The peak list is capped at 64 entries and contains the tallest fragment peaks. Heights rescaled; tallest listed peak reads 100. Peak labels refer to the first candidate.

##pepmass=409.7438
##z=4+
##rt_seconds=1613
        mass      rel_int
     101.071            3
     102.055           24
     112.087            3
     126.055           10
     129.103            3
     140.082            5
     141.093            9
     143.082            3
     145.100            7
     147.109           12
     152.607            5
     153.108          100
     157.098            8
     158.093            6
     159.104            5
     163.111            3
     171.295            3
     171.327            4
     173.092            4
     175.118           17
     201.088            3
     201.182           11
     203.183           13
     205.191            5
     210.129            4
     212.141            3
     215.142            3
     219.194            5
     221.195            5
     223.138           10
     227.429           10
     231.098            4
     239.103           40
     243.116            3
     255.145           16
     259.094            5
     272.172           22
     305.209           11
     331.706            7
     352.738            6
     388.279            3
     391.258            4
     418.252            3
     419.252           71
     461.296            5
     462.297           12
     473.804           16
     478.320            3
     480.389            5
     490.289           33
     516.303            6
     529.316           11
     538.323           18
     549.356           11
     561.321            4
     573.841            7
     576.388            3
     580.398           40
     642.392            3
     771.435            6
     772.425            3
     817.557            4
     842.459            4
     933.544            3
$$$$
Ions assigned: 419.252 = b1, 490.289 = b2, 102.055 = imm. E, 272.172 = y2, 538.323 = y6²⁺, 175.118 = y1, 473.804 = y5²⁺, 255.145 = y2-NH3, 462.297 = a2, 529.316 = y6-H2O²⁺, 305.209 = cleaved tag, 573.841 = y7²⁺, 352.738 = y3²⁺, 158.093 = y1-NH3, 817.557 = y4, 391.258 = a1, 561.321 = b3, 112.087 = imm. R-NH3
Sequence: (+304.21)-NAAEELK(+304.21)PR
Conf.: 0.99
Theoretical neutral mass: 1634.9565 Da | Precursor mass error: -6.4 ppm | Intensity explained: 41% | Protein: Rae1 protein homolog (RAE1, A0A8C2NXI1) | Protein positions: 442-450 | Species: Capra hircus | Order taken from the database: none

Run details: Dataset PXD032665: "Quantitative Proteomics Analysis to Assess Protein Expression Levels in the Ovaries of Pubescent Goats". The sample was sourced from Capra hircus. Recorded for this sample: strain: Anhui white goat; material: ovary; itraq mix: prepubertal and pubertal ovaries. Protease used: trypsin. MS used: Q Exactive HF.